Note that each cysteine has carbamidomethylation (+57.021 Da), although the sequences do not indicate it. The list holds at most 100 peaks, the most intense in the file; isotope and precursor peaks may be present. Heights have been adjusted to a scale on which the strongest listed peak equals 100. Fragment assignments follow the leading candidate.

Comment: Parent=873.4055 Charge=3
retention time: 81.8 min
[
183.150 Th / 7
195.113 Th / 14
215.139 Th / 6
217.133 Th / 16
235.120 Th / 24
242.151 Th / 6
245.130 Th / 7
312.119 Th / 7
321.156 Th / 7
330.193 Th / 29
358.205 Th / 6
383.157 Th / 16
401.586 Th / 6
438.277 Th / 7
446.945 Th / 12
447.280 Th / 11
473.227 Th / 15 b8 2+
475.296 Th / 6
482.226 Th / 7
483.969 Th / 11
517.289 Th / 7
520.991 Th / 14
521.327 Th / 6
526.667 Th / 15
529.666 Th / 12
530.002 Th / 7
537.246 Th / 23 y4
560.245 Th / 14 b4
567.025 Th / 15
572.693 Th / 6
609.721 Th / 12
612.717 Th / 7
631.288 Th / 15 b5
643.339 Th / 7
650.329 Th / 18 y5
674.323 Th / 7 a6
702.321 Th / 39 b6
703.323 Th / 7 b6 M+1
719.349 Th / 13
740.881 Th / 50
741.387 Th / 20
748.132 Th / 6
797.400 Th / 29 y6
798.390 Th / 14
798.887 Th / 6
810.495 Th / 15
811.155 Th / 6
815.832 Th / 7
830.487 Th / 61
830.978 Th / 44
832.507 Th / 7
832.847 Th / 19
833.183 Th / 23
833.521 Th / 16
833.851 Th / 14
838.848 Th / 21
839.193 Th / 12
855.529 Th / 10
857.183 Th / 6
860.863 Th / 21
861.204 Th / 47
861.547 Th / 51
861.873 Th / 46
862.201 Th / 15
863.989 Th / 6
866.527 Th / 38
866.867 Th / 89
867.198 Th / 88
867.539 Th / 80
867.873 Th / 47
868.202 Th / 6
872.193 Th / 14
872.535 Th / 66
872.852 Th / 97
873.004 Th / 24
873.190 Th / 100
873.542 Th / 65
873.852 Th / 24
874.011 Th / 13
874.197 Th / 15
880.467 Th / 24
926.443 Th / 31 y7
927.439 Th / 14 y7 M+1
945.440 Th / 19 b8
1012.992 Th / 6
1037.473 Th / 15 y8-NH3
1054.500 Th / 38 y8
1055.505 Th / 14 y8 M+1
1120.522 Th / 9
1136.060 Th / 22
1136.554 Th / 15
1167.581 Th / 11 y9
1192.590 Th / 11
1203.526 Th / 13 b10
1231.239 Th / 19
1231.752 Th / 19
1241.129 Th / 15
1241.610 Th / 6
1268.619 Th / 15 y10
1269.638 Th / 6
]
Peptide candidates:
1) [Gln->pyro-Glu]-QRYEAAKDEEFTLQEFLTTCR (high)
PTMs: cyclisation to pyroglutamate on the N-terminus
Molecular formula: C114H172N30O39S
Matched intensity: 16%
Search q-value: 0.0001
Observed mass: 2617.195 Da
Residues the ladder does not order: Q1-E4, K7-D8, T18-R21

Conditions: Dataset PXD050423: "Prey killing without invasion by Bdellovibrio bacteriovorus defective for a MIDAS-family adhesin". Experimental condition: organism: Escherichia coli prey with Bdellovibrio bacteriovorus predator; strain: B. bacteriovorus HD100 Δbd0875 on E. coli S17-1; material: empty bdelloplasts enriched by Percoll gradient; genotype: predator deletion of bd0875 (MIDAS adhesin). Proteins were digested with trypsin. Mass spectrometer: Q Exactive. Fragmentation method: HCD.